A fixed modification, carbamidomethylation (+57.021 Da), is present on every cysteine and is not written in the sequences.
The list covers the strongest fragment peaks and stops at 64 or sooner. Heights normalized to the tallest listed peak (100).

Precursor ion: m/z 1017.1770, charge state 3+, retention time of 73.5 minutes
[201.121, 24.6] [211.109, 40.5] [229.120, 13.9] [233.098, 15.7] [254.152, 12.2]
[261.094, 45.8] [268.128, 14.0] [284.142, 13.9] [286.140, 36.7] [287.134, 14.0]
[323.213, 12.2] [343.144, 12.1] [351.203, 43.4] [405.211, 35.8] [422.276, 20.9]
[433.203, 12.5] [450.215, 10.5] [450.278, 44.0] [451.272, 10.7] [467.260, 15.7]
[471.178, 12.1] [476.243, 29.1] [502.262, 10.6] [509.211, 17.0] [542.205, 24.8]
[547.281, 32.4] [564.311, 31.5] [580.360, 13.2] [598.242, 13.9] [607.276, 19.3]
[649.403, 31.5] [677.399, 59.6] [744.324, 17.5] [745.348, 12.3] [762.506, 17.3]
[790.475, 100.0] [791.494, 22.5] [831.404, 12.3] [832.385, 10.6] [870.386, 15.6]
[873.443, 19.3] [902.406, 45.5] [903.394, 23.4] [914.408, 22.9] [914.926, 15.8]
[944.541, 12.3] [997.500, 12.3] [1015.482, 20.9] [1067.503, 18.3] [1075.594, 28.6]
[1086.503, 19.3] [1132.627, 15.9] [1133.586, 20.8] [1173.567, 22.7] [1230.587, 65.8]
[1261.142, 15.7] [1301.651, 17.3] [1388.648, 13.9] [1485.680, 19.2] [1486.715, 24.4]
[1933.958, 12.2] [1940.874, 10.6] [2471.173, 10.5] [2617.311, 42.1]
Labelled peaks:
ion	m/z
y4	476.24
y5 +M	607.28
y6 +H	744.32
y8 +AS	902.41
y9 +I	1015.48
y11 +SA	1173.57
y12 +G	1230.59
y14 +SA	1388.65
y15 +P	1485.68
y19²⁺	914.41
y27	2617.31
b2 +EV	229.12
b3 +G	286.14
b4 +F	433.20
b2-H2O	211.11
b3-H2O	268.13
a2	201.12
a4	405.21
internal PGV	254.15
internal AGSA	287.13
internal PGMG	343.14
internal PPGV	351.20
internal PGVVN	467.26
internal PPGVVN	564.31
Peptide call: EVGFPPGVVNILPGMGPSAGSAIASHMDVDK 90%
Mods: none; Calculated mass: 3048.5049 Da; Error: +1.4 ppm; Share of listed intensity explained: 42%; Backbone bonds with an ion: 13 of 30; Neutral mass: 3048.509 Da; Residues the ladder does not order: E1-V2, P5-L12, P13-G16, S18-A19, S21-A22, A24-S25, D28-K31

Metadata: The sample analysed here came from Oncorhynchus mykiss. Sample details: material: posterior intestinal mucosa; treatment: mock exposure (sterile tryptic soya broth); time: 3 days post exposure; extract: FASP tryptic digest. Proteolytic enzyme: trypsin. The instrument in this experiment was TripleTOF 5600.